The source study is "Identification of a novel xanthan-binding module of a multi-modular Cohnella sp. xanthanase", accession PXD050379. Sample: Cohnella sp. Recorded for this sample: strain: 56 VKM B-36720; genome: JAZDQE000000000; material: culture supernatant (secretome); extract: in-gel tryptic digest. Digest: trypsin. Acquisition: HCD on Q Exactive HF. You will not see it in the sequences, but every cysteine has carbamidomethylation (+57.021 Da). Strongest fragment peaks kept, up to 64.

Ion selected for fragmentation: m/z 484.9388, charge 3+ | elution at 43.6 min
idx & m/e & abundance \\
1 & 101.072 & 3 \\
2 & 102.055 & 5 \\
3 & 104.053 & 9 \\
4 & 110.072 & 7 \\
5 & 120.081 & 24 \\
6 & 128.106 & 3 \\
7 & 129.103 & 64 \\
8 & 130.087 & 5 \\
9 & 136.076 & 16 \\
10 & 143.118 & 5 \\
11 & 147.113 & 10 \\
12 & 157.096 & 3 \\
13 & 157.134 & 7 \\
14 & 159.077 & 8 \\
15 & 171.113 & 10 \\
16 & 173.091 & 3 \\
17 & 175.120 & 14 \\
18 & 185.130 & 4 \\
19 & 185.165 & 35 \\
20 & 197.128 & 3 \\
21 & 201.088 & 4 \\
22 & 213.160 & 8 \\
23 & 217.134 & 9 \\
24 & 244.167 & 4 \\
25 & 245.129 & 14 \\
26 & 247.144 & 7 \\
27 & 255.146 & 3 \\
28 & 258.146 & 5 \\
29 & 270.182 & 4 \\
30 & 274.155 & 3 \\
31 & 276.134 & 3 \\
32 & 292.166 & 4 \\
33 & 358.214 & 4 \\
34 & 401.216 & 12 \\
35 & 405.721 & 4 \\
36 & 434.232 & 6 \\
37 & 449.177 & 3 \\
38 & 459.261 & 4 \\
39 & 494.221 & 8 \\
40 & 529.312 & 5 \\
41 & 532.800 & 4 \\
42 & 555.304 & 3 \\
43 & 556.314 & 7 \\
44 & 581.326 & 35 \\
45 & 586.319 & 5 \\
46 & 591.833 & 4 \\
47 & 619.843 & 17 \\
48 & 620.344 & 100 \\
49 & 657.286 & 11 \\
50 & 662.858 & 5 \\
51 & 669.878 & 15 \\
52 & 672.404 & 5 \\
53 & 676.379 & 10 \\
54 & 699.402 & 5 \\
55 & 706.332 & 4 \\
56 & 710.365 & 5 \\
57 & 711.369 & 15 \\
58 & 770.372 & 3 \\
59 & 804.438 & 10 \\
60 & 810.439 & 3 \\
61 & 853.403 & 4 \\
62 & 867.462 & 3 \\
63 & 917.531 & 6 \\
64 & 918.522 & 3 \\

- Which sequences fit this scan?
  KYPFIQFKPER (prob. 99%)

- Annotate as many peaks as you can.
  {"Q immonium": 101.072, "E immonium": 102.055, "F immonium": 120.081, "Y immonium": 136.076, "y1": 175.120, "b2-H2O": 274.155, "b2": 292.166, "internal PFI": 358.214, "y3": 401.216, "y7(2+)": 459.261, "y4": 529.312, "y8(2+)": 532.800, "y9(2+)": 581.326, "y10(2+)": 662.858, "y5": 676.379, "y6": 804.438, "y7": 917.531}

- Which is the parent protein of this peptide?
  ATP-binding cassette domain-containing protein (KB449_04080, A0ABT6TBA8, Cohnella hashimotonis), residues 303 to 313.